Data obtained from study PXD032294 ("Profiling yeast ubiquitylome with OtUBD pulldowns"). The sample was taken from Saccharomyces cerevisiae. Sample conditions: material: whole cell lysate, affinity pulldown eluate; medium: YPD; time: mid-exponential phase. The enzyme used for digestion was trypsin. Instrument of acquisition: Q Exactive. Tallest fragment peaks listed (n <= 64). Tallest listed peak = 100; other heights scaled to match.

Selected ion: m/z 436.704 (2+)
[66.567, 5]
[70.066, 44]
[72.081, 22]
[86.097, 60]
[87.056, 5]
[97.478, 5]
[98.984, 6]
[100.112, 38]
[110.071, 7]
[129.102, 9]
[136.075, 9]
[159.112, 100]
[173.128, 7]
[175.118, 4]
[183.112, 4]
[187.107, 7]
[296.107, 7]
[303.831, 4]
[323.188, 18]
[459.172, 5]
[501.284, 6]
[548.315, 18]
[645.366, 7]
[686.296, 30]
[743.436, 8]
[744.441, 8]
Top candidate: SVGGLYC(mmts)K
Probability: 85%
Modifications: methylthio (MMTS) blocking on C7
Monoisotopic mass: 871.3932 Da
Explained intensity: 56%
Cleavages seen: 3 of 7
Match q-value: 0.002
Order not fixed by the main ion series: S1-V2, G3-L5, C7-K8
Assignments: 72.081 is imm V, 86.097 is imm L/I, 129.102 is y1-H2O, 136.075 is imm Y, 159.112 is a2, 187.107 is b2, 296.107 is y2, 459.172 is y3, 686.296 is y6